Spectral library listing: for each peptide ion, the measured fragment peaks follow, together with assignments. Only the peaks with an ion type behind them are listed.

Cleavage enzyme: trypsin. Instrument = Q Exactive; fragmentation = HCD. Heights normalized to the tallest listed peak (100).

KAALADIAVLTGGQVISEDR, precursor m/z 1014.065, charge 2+
175.118  45 y1
290.145  11 y2
384.260  21 b4
455.296  29 b5
506.217  32 y4
570.323  49 b6
619.303  17 y5
655.412  11 a7
683.408  56 b7
754.445  48 b8
853.511  69 b9
903.455  20 y8
960.471  74 y9
966.596  38 b10
1005.550  27 precursor-NH3²⁺
1061.518  84 y10
1067.651  23 b11
1174.602  100 y11
1273.670  65 y12
1344.704  91 y13
1457.795  41 y14
1572.814  41 y15
1643.846  36 y16
1756.936  11 y17
Confidence: 0.90